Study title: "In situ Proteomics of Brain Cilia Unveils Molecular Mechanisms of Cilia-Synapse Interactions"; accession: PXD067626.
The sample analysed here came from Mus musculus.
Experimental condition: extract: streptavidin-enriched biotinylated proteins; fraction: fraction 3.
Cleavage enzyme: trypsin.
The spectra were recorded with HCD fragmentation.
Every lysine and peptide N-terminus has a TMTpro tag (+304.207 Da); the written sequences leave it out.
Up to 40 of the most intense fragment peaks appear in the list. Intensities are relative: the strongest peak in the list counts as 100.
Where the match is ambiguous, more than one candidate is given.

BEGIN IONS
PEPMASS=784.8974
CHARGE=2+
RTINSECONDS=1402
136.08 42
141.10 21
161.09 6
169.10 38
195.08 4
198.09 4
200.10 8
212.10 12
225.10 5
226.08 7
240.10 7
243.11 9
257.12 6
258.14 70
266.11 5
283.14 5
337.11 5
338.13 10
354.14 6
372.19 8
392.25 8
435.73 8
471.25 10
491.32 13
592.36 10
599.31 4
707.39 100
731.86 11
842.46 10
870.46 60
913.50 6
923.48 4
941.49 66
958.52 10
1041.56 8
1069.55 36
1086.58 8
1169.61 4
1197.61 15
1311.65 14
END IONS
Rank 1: SVTDYAQQNPAA 99%
Mods: only the fixed ones
Elemental formula: C61[13C]7H106N16[15N]2O24
Precursor mass error: -0.0 ppm
Source protein: Unconventional myosin-VI (Myo6, E9PVU0)
Position in protein: 1123-1134
Observed mass: 1567.780 Da
Termini: one end was not made by the enzyme
Interpreted peaks: 136.08 is Imm-Y, 141.10 is internal-PA-CO, 161.09 is y2, 169.10 is internal-PA, 200.10 is internal-AQ, 212.10 is internal-NP, 243.11 is internal-QN, 257.12 is internal-QQ, 258.14 is y3, 283.14 is internal-NPA, 372.19 is y4, 392.25 is b1, 491.32 is b2, 592.36 is b3, 707.39 is b4, 842.46 is a5, 870.46 is b5, 913.50 is a6, 923.48 is b6-H2O, 941.49 is b6, 1041.56 is a7, 1069.55 is b7, 1169.61 is a8, 1197.61 is b8, 1311.65 is b9